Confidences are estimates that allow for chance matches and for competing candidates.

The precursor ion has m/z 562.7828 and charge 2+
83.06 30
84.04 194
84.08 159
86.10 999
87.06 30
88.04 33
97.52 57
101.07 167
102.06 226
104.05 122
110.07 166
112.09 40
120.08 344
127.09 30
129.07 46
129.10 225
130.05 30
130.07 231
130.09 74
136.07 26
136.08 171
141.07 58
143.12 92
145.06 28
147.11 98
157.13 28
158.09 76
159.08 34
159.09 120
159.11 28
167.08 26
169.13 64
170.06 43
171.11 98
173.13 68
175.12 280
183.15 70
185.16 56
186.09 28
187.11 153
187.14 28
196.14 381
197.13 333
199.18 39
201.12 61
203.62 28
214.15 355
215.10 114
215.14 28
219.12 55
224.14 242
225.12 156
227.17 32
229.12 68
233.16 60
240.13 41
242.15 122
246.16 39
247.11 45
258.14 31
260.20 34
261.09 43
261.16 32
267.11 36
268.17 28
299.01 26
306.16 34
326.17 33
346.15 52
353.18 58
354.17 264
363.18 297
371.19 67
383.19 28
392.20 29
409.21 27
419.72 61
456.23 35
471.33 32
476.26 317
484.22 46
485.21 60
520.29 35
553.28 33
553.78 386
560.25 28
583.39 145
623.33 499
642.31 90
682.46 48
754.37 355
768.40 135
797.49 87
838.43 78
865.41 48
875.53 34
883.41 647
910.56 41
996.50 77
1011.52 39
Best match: QLEMFLGMR (confidence 99%)
Calculated mass: 1123.5518 Da; Bond coverage: 8 of 8
Fragment assignments: 86.10 L/I immonium, 883.41 y7, 623.33 y5, 553.78 parent-H2O²⁺, 754.37 y6, 214.15 a2, 120.08 F immonium, 476.26 y4, 363.18 y3, 175.12 y1, 354.17 b3-NH3, 224.14 b2-H2O, 102.06 E immonium, 84.04 E-H2O immonium, 101.07 a1, 225.12 b2-NH3, 242.15 b2, 104.05 M immonium, 171.11 LG internal, 143.12 LG-CO internal, 996.50 y8, 158.09 y1-NH3, 371.19 b3, 233.16 FL-CO internal, 485.21 b4-NH3, 353.18 b3-H2O, 346.15 y3-NH3, 865.41 y7-H2O, 484.22 b4-H2O, 261.09 EM internal, 112.09 R-NH3 immonium, 306.16 y2, 261.16 FL internal

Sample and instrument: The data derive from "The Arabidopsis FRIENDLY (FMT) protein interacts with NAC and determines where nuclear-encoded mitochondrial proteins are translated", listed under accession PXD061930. Derived from Arabidopsis thaliana. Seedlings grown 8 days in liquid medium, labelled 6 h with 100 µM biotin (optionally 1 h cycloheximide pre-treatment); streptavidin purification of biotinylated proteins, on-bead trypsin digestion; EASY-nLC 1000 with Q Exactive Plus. Digestion of the proteins employed trypsin. Acquisition was done on Q Exactive Plus.